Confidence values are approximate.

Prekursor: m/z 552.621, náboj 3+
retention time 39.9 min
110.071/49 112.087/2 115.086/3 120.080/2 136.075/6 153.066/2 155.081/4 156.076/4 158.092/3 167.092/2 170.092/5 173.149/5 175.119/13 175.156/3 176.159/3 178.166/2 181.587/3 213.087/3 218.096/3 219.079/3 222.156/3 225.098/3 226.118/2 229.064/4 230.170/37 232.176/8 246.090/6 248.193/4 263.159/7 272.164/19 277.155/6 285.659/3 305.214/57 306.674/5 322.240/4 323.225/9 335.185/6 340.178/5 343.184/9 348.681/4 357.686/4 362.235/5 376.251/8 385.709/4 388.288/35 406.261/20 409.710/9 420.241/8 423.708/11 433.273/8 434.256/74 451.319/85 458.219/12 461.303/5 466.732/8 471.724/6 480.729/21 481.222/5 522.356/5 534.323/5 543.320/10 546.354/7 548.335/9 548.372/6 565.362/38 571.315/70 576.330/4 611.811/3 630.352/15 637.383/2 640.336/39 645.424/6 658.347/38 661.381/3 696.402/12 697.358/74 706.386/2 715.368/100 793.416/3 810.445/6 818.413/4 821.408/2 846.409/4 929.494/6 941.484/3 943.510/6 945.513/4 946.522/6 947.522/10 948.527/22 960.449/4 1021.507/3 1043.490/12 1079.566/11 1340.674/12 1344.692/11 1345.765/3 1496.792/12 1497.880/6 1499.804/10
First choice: (tmtpro)-EHSGMNMNK(tmtpro) (very high)
PTMs: a TMTpro tag on the N-terminus and a TMTpro tag on K9 | Theoretical neutral mass: 1654.8416 Da | Matched intensity: 61% | Bonds covered: 8 of 8 | Species: Mus musculus
Identified fragments: 451.319 y1, 565.362 y2, 696.402 y3, 810.445 y4, 941.484 y5, 434.256 b1, 571.315 b2, 658.347 b3, 715.368 b4, 846.409 b5, 423.708 b5^2+, 960.449 b6, 480.729 b6^2+, 548.335 y2-NH3, 793.416 y4-NH3, 277.155 b2-H2O^2+, 640.336 b3-H2O, 697.358 b4-H2O, 471.724 b6-H2O^2+, 406.261 a1, 543.320 a2, 630.352 a3, 818.413 a5, 218.096 MN-CO internal, 225.098 HS internal, 246.090 MN internal, 110.071 Imm-H, 305.214 cleaved tag

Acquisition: Sample organism: Mus musculus. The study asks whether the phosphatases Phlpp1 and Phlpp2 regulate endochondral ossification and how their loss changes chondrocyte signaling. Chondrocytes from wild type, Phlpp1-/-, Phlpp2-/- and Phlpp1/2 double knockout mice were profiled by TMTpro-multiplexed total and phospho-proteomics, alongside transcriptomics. Proteins were cut into peptides with trypsin. The experiment used Orbitrap Fusion Lumos as its mass spectrometer.